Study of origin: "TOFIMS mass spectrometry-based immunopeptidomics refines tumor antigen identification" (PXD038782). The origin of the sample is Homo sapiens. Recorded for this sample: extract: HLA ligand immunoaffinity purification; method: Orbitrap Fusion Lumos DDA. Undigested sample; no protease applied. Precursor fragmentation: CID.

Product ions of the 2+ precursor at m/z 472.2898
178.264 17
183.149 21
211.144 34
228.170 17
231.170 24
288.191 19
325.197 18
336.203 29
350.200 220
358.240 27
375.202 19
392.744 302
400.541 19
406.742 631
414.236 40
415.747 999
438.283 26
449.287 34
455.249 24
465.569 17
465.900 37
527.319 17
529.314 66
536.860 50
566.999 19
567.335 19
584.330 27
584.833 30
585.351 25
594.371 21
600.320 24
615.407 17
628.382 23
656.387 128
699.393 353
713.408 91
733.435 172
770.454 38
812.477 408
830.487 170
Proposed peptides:
#1 IPARFAGVL: 99%
Mods: none
Formula: C45H74N12O10
Calculated monoisotopic mass: 942.5651 Da
Precursor error: -0.0 ppm
Bond coverage: 7 of 8
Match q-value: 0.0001
Organism: Homo sapiens
Order not fixed by the main ion series: A3-R4
Fragment matches: 231.170 y2, 288.191 y3, 733.435 y7, 830.487 y8, 415.747 y8^2, 211.144 b2, 438.283 b4, 585.351 b5, 656.387 b6, 713.408 b7, 812.477 b8, 406.742 b8^2, 567.335 b5-18, 183.149 a2, 325.197 internal PAR, 375.202 internal FAGV, 600.320 internal PARFAG